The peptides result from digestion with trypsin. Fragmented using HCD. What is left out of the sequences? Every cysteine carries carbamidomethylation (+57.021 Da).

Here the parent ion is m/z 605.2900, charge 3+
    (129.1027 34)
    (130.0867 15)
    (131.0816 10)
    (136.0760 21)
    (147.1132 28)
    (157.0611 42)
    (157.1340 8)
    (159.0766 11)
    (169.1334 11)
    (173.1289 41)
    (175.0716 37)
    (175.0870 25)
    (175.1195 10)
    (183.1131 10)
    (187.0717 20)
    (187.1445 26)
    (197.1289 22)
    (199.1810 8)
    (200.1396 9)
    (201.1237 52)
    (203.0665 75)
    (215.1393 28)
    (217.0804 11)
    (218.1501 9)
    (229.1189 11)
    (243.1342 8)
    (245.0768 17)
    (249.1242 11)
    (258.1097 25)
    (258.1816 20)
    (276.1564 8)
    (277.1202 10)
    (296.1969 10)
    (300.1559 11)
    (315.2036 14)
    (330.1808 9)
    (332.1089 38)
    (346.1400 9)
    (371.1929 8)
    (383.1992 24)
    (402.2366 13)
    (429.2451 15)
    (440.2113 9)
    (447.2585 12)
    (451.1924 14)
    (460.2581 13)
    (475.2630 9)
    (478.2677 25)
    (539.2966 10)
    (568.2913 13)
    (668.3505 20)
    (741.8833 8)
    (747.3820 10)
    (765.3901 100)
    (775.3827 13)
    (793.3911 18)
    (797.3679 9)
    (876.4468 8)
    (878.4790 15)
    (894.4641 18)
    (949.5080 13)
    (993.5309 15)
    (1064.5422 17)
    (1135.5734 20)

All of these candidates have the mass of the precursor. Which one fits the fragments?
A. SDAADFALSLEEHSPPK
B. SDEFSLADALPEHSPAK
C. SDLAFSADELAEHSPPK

B fits best. Count the b and y ions that match: 2 for A, 17 for B and 5 for C.

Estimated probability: 99%
Fragment assignments:
* 765.39 = y7
* 203.07 = b2
* 201.12 = y2-NH3
* 332.11 = b3
* 175.07 = a2
* 129.10 = y1-H2O
* 147.11 = y1
* 258.11 = int. ADA
* 383.20 = y7 2+
* 187.07 = int. AD
* 668.35 = y13 2+
* 1135.57 = y11
* 1064.54 = y10
* 245.08 = int. DE
* 130.09 = y1-NH3
* 878.48 = y8
* 315.20 = y3
* 451.19 = int. PEHS
* 949.51 = y9
* 568.29 = y11 2+
* 402.24 = y4
* 249.12 = int. EF-CO
* 300.16 = int. LAD
* 217.08 = int. DE-CO
* 159.08 = int. AD-CO
* 747.38 = y7-H2O
* 539.30 = y5
* 277.12 = int. EF
* 200.14 = y2-H2O
* 218.15 = y2
* 475.26 = y9 2+
* 371.19 = int. LADA
* 741.88 = y14 2+